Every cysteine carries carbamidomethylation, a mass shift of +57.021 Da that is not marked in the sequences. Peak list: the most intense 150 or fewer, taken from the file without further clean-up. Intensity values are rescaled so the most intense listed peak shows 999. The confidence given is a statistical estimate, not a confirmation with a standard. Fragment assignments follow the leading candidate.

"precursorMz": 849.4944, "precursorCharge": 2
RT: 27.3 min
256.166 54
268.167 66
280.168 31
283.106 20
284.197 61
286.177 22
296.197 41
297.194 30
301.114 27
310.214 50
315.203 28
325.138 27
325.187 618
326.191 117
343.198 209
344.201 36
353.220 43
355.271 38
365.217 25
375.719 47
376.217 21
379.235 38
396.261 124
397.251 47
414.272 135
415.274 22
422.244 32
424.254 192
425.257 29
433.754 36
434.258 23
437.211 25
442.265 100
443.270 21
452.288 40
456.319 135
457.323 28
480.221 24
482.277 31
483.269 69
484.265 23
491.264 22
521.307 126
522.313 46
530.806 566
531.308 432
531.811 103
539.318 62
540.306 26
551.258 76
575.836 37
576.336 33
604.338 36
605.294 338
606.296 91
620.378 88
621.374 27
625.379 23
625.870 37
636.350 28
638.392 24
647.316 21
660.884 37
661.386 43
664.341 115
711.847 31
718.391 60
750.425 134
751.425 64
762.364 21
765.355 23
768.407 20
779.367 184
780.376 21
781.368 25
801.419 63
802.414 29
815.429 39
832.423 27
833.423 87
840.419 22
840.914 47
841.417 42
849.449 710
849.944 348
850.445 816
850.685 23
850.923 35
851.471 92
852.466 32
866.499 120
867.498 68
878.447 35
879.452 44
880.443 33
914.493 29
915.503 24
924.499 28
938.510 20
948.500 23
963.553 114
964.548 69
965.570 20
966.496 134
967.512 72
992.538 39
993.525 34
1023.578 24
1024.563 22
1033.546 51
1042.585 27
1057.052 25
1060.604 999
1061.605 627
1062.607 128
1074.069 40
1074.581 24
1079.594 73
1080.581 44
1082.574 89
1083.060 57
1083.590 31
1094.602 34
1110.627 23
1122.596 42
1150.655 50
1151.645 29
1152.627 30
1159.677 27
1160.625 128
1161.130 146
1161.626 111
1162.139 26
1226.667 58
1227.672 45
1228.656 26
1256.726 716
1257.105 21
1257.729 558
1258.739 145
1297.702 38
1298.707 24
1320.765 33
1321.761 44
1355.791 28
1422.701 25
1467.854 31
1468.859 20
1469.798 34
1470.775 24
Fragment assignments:
y4 456.319
y8 866.499
y8^2 433.754
y9 963.553
y9^2 482.277
y10 1060.604
y10^2 530.806
y11 1159.677
y12 1256.726
y13 1355.791
b3 256.166
b4 343.198
b5 442.265
b6 539.318
b7 638.392
y10-H2O 1042.585
b4-H2O 325.187
b5-H2O 424.254
b6-H2O 521.307
b7-H2O 620.378
a4 315.203
a5 414.272
int. VSV-H2O 268.167
int. VSV 286.177
int. VPV 296.197
int. PIV 310.214
int. PPPPTD 605.294
b4-H2O M+1 326.191
b4 M+1 344.201
a5 M+1 415.274
b5-H2O M+1 425.257
y8^2 M+1 434.258
b5 M+1 443.270
y4 M+1 457.323
b6-H2O M+1 522.313
y10^2 M+1 531.308
y10^2 M+2 531.811
int. PPPPTD M+1 606.296
y8 M+1 867.498
y10 M+1 1061.605
y10 M+2 1062.607
y12 M+1 1257.729
y12 M+2 1258.739
Rank 1: VGVSVPVPPPPTDPIVK 99%
Molecular formula: C80H132N18O22 | Monoisotopic mass: 1696.9764 Da | Mass error: -1.2 ppm | Matched intensity: 53% | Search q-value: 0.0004 | Protein: Matrix-associated zinc metalloprotease FibA (fibA, Q8VQC8) | Location: 516-532 | Taxon: Myxococcus xanthus | Neutral mass: 1696.974 Da | Cleavage: one end was not made by the enzyme | Order not shown by the fragments: V1-V3, P10-D13, P14-K17

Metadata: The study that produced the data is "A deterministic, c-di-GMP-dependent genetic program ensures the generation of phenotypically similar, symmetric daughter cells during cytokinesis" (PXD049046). The sample material stems from Myxococcus xanthus. Digestion: trypsin. Instrument = Orbitrap Exploris 480; fragmentation = HCD.